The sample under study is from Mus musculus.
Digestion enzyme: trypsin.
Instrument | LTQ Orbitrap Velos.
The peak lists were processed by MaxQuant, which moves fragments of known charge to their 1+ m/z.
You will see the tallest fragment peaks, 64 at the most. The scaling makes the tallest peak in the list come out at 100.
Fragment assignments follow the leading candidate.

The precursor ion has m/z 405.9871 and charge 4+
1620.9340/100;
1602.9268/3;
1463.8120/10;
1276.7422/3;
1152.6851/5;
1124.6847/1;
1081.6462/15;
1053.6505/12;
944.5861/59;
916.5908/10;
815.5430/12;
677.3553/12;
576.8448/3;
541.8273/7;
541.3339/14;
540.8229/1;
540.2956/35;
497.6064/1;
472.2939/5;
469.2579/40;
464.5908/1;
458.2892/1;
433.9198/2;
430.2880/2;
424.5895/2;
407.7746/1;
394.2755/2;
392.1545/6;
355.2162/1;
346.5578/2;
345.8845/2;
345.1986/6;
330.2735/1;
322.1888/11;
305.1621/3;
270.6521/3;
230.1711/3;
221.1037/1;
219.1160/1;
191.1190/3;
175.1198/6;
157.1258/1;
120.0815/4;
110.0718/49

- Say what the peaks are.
  y1 +R (175.1198), y2 +F (322.1888), y3 +F (469.2579), y4 +A (540.2956), y4(2+) (270.6521), y5 +H (677.3553), y8 +IK(tmt)E (1276.7422), b1 +(tmt)-D (345.1986), b3 +IK(tmt) (815.5430), b4 +E (944.5861), b5 +H (1081.6462), b6 +A (1152.6851), b6(2+) (576.8448), b7(3+) +F (433.9198), y2-17 (305.1621), a2 (430.2880), a4 (916.5908), a5 (1053.6505), a6 (1124.6847), precursor (1620.9340), internal-AF-28 (191.1190), internal-AF (219.1160), imm H (110.0718), imm F (120.0815), cleaved tag (230.1711)

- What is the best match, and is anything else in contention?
    (tmt)-DIK(tmt)EHAFFR (firm)

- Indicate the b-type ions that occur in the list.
  b1, b3, b4, b5, b6 and b7.

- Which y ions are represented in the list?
  y1, y2, y3, y4, y5 and y8.

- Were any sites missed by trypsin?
  1 skipped, after K3.